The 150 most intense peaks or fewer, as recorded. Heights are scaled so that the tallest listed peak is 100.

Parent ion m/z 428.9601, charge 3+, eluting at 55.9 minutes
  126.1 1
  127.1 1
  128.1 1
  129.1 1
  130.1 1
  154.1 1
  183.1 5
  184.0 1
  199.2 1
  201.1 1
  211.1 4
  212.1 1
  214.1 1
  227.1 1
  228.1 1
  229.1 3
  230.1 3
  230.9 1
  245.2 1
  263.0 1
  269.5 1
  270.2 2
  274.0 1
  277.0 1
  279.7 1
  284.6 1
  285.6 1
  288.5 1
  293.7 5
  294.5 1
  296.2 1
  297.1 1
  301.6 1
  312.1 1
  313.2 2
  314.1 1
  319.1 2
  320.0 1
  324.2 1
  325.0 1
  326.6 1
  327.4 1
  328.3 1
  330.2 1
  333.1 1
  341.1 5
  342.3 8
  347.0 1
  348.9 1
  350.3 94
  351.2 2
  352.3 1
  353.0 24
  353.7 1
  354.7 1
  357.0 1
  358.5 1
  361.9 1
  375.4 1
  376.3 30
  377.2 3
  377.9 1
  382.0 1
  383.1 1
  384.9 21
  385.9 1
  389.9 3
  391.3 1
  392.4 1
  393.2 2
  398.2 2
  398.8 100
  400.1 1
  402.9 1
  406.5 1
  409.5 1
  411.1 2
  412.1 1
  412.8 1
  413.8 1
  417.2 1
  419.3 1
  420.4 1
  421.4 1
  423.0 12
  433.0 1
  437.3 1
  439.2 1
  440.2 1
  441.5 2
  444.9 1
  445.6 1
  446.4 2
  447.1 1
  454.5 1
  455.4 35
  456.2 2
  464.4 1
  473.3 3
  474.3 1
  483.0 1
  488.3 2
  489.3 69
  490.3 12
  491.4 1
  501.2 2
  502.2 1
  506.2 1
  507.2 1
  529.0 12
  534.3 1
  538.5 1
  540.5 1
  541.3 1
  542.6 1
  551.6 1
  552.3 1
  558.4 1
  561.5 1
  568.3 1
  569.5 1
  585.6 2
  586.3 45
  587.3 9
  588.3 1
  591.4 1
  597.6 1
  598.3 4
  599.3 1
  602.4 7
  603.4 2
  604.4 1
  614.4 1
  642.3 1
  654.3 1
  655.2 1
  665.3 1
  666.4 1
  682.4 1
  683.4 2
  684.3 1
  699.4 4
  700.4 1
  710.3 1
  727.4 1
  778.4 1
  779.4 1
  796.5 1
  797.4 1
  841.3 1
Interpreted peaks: 293.7 b4++; 350.3 y4++; 376.3 y1+; 377.2 y1+ M+1; 389.9 b6-H2O++; 398.8 b6++; 423.0 prec-H2O+++; 446.4 b7-H2O++; 455.4 b7++; 473.3 b3+; 474.3 b3+ M+1; 489.3 y2+; 490.3 y2+ M+1; 586.3 b4+; 587.3 b4+ M+1; 602.4 y3+; 603.4 y3+ M+1; 699.4 y4+; 700.4 y4+ M+1
Candidate peptides:
  (tmt)-ATALPLLK(tmt): 0.60
  IDK(tmt)PILK(tmt): 0.30

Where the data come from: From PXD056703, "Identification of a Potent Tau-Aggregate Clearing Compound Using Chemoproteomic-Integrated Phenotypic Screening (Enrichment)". Origin (species): Homo sapiens. Recorded for this sample: strain: SH-SY5Y; material: cell lysate; extract: streptavidin enrichment of probe-labelled proteins. Digestion enzyme: trypsin. For these measurements the instrument was Orbitrap Fusion Lumos and fragmentation was done by CID. Fragments were measured at unit resolution, so match them within 0.5 m/z.